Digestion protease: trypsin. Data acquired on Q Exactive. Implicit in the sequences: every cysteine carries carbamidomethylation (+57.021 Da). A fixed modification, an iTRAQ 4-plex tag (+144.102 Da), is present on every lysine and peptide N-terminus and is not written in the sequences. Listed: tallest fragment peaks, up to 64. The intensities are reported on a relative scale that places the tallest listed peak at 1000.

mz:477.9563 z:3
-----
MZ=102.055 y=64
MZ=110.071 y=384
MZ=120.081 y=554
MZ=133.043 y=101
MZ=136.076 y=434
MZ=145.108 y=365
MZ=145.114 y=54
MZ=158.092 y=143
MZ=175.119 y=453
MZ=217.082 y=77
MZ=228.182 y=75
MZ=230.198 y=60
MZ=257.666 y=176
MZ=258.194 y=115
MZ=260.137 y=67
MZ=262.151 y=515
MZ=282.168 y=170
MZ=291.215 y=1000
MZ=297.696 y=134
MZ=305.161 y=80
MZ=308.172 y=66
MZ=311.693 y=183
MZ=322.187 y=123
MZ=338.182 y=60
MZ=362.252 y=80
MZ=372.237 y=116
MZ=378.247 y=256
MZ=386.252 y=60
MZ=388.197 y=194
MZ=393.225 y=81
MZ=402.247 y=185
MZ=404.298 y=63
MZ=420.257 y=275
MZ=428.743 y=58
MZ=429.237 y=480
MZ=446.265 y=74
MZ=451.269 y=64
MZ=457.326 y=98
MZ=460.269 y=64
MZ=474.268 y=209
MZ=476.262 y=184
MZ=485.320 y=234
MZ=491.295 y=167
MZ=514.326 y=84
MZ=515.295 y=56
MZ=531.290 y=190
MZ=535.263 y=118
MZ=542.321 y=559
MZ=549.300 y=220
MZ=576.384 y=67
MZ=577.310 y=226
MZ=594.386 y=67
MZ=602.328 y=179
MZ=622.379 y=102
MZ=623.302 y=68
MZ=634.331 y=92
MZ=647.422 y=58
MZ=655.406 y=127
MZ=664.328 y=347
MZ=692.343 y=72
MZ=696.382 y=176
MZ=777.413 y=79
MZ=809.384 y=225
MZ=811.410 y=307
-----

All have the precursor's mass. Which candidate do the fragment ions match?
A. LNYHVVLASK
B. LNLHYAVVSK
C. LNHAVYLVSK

It is B, LNLHYAVVSK. The matched b and y ions number 4 for A, 11 for B and 4 for C.

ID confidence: confident, 99%
Peak labels:
y1 291.215
imm Y 136.076
imm H 110.071
tag ion 145.108
y2 378.247
b3 485.320
b4++ 311.693
b2 372.237
b1 258.194
b4 622.379
a3 457.326
b5++ 393.225
a4 594.386
y4 576.384
a1 230.198
y5 647.422
b6++ 428.743